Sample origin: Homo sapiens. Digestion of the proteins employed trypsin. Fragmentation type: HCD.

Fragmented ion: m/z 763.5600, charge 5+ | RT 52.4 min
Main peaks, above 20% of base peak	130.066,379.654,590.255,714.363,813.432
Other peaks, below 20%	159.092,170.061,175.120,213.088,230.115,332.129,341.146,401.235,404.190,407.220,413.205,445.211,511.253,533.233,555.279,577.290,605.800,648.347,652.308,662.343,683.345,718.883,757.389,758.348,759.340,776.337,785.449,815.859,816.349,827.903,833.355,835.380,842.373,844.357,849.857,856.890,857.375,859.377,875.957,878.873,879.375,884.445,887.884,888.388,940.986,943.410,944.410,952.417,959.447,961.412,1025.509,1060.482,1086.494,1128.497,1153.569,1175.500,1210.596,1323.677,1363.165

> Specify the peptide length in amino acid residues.
Number of residues: 33.

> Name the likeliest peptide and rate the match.
  IMRPTDVPDTGLLC[Carbamidomethyl]DLLWSDPDKDVQGWGENDR | 90%

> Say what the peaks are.
immonium W at 159.092; y1 at 175.120; int(PD) at 213.088; b3 at 401.235; y3 at 404.190; b7 2+ at 407.220; int(PTDV) at 413.205; y4 at 533.233; int(PDKDV) at 555.279; y5 at 590.255; y11 2+ at 652.308; b6 at 714.363; y13 2+ at 758.348; y6 at 776.337; b7 at 813.432; y14 2+ at 815.859; y7 at 833.355; y15 2+ at 859.377; y8-H2O at 943.410; y16 2+ at 952.417; y8 at 961.412; b9 at 1025.509; y9 at 1060.482

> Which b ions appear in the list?
b3, b6, b7 and b9.

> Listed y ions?
y1, y3, y4, y5, y6, y7, y8, y9, y11, y13, y14, y15 and y16.

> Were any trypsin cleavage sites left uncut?
The chain stayed uncut after K23, which makes 1.